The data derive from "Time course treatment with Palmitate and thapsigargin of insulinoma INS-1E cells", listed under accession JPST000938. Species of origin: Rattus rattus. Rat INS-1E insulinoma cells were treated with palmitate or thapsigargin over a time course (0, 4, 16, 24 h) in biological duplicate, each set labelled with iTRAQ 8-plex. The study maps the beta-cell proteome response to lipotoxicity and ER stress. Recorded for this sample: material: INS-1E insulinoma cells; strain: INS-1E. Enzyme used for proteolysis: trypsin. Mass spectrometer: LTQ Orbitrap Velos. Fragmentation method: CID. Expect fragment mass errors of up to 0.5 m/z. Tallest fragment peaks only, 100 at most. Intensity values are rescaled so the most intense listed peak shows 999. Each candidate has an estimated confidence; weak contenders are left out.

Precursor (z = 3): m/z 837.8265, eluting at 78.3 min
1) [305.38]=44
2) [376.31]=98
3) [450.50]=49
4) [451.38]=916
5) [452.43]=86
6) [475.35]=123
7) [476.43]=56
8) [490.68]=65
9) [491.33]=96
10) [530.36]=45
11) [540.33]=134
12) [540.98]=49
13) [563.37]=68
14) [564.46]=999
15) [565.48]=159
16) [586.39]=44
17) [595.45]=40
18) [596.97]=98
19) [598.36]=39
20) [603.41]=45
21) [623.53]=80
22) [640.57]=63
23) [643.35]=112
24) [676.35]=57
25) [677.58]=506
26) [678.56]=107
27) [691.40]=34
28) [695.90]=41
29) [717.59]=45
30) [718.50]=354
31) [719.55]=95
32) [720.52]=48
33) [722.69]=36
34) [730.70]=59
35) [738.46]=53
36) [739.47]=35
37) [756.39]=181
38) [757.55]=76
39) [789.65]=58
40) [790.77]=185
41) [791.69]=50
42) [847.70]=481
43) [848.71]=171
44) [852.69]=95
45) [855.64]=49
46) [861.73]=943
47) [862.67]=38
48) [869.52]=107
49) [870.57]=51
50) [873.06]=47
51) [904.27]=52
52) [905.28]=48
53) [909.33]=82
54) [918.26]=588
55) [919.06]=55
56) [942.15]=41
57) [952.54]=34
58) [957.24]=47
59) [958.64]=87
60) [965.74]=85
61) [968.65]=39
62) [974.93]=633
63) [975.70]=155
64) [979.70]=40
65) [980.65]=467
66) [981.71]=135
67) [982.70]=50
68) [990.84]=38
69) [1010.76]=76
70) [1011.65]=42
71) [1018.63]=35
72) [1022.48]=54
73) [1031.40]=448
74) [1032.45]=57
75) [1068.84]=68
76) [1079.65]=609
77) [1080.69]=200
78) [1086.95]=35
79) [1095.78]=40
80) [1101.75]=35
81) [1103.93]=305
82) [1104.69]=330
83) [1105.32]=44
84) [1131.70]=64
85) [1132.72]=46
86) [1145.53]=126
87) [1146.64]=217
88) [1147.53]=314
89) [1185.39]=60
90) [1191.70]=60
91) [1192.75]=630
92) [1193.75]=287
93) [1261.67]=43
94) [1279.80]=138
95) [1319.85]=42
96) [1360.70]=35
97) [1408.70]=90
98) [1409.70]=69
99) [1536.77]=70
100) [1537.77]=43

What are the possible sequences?
(+304.21)-GIQDVYVLSEQQGLLLK(+304.21)
How sure: firm
Competing matches: n/a

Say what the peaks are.
y1: 451.38
y2: 564.46
y3: 677.58
y4: 790.77
y5: 847.70
y6: 975.70
y7: 1103.93
y9: 1319.85
b2: 475.35
b3: 603.41
b4: 718.50
b6: 980.65
b7: 1079.65
b8: 1192.75
b8++: 596.97
b9: 1279.80
b9++: 640.57
b10: 1408.70
b13++: 861.73
b14++: 918.26
b15++: 974.93
b16++: 1031.40
y6-NH3: 958.64
b3-NH3: 586.39
b13-H2O++: 852.69
b14-H2O++: 909.33
b15-H2O++: 965.74
y1 M+1: 452.43
y2 M+1: 565.48
y3 M+1: 678.56
b4 M+1: 719.55
y4 M+1: 791.69
y5 M+1: 848.71
b6 M+1: 981.71
b7 M+1: 1080.69
b8 M+1: 1193.75
b10 M+1: 1409.70

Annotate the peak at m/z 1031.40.
The annotation at m/z 1031.40 is b16++, which stands for the first 16 residues (GIQDVYVLSEQQGLLL), charge 2+.

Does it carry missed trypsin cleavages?
No missed cleavages.